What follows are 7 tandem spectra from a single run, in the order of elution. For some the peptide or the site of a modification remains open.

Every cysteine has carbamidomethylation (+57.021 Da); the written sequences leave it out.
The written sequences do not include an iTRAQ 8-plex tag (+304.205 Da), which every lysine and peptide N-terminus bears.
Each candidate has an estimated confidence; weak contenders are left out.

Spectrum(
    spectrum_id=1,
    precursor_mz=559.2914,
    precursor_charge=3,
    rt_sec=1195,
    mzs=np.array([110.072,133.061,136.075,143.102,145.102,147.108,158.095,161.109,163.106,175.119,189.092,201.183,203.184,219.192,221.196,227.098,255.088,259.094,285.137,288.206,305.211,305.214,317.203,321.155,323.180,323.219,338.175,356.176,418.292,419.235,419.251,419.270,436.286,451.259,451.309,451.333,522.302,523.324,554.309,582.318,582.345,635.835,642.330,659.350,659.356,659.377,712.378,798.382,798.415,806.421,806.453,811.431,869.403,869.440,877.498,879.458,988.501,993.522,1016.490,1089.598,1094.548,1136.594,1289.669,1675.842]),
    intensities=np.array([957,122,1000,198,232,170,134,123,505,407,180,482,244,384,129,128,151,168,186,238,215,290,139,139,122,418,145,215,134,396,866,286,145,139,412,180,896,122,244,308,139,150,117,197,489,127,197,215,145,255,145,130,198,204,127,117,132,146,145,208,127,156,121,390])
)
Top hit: NYTN[Deamidated]AFHALYR via the M+1 peak
ID confidence: strong, 85%
Calculated mass: 1673.8469 Da
Matched intensity: 43%
Matched peaks: Imm-H (110.072), Imm-Y (136.075), y1-NH3 (158.095), y1 (175.119), intact tag (305.211), y2-NH3 (321.155), y2 (338.175), b1 (419.251), y3 (451.259), y4 (522.302), a2 (554.309), b2 (582.318), y5-NH3 (642.330), y5 (659.356), b4 (798.382), y6 (806.421), b5 (869.440), a6 (988.501), b6 (1016.490)

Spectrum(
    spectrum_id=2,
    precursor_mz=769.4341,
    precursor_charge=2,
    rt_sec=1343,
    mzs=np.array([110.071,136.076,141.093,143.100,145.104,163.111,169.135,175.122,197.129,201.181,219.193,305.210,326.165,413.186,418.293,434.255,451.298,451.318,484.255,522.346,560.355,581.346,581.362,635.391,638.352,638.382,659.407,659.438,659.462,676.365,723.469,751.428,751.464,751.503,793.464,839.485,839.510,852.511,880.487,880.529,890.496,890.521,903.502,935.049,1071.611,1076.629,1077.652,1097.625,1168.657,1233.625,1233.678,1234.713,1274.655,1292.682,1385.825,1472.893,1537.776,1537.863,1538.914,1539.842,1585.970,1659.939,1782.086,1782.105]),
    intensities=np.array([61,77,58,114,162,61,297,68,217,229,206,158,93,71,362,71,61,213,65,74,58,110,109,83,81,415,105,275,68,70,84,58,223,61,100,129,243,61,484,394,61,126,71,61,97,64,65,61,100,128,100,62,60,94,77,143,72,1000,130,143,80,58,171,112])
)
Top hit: ESLGGLPLYQR via the M+1 peak
ID confidence: weak, 55%
Not ruled out: EVDPKGER - very weak, 5%
More than one sequence is compatible with the scan.
Matched peaks, assuming the first: Imm-Y (136.076), y1 (175.122), intact tag (305.210), b1 (434.255), y5 (676.365), y8 (903.502), b9 (1234.713)

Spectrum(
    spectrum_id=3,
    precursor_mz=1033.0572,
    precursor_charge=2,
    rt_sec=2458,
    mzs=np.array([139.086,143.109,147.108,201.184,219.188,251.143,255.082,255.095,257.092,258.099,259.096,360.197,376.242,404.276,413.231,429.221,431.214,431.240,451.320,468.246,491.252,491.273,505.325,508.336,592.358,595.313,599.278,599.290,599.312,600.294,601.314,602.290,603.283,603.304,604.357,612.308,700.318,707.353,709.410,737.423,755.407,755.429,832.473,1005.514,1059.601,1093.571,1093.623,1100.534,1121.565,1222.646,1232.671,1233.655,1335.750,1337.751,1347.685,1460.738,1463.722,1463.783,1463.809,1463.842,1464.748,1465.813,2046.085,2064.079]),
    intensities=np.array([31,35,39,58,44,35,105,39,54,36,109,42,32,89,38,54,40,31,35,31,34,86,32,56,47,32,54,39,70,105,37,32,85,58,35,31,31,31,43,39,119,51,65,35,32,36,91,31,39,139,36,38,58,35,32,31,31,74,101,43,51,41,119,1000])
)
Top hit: ADLLDINGQIFAEQGR via the M+1 peak
ID confidence: moderate, 75%
Matched peaks: y3 (360.197), b1 (376.242), b2 (491.273), b3 (604.357), y6 (707.353), b5 (832.473), y9 (1005.514), b7 (1059.601), y12 (1347.685), y13 (1460.738)

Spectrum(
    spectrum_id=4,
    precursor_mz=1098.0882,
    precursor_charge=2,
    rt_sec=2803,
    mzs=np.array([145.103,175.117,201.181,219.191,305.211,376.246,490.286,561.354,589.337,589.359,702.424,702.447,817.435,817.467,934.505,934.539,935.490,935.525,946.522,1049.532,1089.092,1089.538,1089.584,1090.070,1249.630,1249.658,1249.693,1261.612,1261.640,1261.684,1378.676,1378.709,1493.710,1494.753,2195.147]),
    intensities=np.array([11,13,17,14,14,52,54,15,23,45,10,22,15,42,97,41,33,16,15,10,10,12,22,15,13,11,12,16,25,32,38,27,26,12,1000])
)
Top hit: ANVLDESLN[Deamidated]GLSFQINR
ID confidence: strong, 90%
Calculated mass: 2194.1537 Da
Matched intensity: 82%
Matched peaks: y1 (175.117), intact tag (305.211), b1 (376.246), b2 (490.286), a3 (561.354), b3 (589.359), b4 (702.447), b5 (817.467), y8 (934.505), b6 (946.522), y9 (1049.532), precursor-H2O^2 (1089.092), precursor-NH3^2 (1089.584), y11 (1249.658), b9 (1261.640), y12 (1378.709), y13 (1493.710), precursor (2195.147)

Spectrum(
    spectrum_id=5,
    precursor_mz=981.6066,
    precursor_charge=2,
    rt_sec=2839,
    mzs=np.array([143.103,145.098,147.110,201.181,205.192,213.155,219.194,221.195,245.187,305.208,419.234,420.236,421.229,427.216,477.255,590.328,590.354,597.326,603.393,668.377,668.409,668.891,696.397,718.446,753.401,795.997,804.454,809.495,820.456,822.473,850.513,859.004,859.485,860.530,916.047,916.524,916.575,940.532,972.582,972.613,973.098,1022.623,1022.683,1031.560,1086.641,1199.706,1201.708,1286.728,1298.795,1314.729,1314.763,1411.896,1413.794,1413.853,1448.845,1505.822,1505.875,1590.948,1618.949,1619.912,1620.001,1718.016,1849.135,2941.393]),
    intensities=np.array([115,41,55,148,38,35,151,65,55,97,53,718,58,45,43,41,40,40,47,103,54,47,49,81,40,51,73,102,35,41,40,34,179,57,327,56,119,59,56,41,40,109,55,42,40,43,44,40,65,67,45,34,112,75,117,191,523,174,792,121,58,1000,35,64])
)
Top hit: N[Deamidated]GLKPSELGLVLL
ID confidence: very strong, 99%
Calculated mass: 1961.2022 Da
Matched intensity: 57%
Matched peaks: y2 (245.187), intact tag (305.208), b1 (420.236), internal-PSEL (427.216), b2 (477.255), b3 (590.354), b7^2 (668.377), b11-H2O^2 (850.513), b12^2 (916.047), precursor-H2O^2 (972.613), precursor-NH3^2 (973.098), b4 (1022.623), b8 (1448.845), b9 (1505.875), a10 (1590.948), b10 (1618.949), b11 (1718.016)

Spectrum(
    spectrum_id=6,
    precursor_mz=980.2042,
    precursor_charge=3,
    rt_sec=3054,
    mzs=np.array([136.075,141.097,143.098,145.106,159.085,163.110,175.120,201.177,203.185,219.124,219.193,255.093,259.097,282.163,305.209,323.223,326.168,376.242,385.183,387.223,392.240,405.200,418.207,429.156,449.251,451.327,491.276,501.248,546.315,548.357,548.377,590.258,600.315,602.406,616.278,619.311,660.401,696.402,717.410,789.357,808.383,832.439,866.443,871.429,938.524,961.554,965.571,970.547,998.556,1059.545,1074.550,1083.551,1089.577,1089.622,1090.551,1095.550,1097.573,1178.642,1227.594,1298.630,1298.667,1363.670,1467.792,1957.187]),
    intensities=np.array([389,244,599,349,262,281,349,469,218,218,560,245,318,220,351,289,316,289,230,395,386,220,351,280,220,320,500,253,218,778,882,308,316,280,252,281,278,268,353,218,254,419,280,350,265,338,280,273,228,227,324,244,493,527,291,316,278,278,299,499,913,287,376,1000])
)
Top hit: GNAIPLEKSRDCSWAPIFIR
ID confidence: very weak, 20%
Not ruled out: ALLSEFVEIPAEN[Deamidated]RVPPSTPVPATV - very weak, 20%; ALLSEFVEIPAENRVPPSTPVPATV via the M+1 peak - very weak, 10%
Matched peaks, assuming the first: y1 (175.120), y4 (548.357), b4 (660.401)

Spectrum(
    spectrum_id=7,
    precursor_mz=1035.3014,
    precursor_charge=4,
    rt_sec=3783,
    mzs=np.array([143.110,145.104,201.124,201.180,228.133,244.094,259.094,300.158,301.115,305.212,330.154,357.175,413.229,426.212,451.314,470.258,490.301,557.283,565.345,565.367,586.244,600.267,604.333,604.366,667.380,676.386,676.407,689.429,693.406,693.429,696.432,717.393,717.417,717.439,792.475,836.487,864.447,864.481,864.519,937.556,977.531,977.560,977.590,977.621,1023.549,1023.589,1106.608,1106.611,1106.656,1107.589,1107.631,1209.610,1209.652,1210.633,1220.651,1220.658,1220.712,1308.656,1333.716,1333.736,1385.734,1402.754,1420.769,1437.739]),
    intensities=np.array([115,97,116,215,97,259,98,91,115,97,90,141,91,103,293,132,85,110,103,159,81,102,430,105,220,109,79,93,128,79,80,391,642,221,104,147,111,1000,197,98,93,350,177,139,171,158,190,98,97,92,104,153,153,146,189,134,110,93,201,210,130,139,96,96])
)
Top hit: GQNIFIENLSLDGALIIDAVDNAEVN[Deamidated]ASGSVQNK
ID confidence: moderate, 70%
Not ruled out: GQNIFIENLSLDGALIIDAVDNAEVNASGSVQNK via the M+1 peak - very weak, 10%
The 1 Da shift has two readings: isotope or deamidation.
Matched peaks, assuming the first: internal-LS (201.124), internal-NI (228.133), internal-EN (244.094), internal-DNA (301.115), intact tag (305.212), internal-IEN (357.175), y1 (451.314), internal-IENL (470.258), b2 (490.301), y2 (565.367), b3 (604.333), y3-NH3 (676.386), y3 (693.429), b4 (717.417), y4 (792.475), a5 (836.487), b5 (864.481), b6 (977.560), y7 (1023.589), b7 (1106.611), y9 (1209.652), b8 (1220.658), b9 (1333.736), b10-H2O (1402.754), b10 (1420.769), y11 (1437.739)

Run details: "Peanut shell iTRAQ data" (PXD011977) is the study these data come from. The analysed material came from Arachis hypogaea. Enzyme used for proteolysis: trypsin. Instrument | TripleTOF 5600.